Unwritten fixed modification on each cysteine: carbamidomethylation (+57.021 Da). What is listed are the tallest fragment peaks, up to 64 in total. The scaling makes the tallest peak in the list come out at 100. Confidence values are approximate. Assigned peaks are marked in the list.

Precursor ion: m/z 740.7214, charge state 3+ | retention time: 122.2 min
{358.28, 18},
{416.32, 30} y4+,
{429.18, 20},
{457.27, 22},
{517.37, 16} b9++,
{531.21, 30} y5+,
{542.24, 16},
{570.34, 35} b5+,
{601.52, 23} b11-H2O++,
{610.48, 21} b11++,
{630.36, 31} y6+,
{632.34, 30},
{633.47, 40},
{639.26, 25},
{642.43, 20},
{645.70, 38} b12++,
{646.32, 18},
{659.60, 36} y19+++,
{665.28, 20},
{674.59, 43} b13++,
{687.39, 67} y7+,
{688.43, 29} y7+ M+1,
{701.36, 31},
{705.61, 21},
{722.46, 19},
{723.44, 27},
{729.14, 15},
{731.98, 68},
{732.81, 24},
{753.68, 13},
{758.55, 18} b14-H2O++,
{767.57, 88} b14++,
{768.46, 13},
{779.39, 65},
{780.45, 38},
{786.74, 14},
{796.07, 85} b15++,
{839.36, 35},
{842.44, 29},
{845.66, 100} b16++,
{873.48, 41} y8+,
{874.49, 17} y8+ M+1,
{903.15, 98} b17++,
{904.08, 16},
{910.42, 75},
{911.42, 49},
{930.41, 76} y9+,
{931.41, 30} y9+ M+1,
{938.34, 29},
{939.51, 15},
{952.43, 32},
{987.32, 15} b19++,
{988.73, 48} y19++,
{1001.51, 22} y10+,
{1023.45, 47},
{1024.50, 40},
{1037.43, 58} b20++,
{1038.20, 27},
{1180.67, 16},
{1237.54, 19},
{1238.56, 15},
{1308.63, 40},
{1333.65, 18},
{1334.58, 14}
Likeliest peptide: MLPEVNHIVSVAGWGVDPATK
Estimated probability: 99%
Modifications: none; Molecular formula: C100H158N26O29S; Precursor mass error: +0.7 ppm; Share of listed intensity explained: 50%; Bond coverage: 12 of 20; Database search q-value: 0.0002; Measured neutral mass: 2219.142 Da; Residues whose order the peaks leave open: M1-L2, P3-V5, N6-V9, S10-V11, P18-A19

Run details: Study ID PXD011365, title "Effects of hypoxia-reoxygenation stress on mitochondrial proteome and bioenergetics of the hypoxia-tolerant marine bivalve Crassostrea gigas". Source species: Magallana gigas. Conditions of this sample: material: gill mitochondria; extract: phosphoprotein-enriched mitochondrial proteins. Digestion enzyme: trypsin. Ion dissociation was performed by CID. Expect fragment mass errors of up to 0.5 m/z.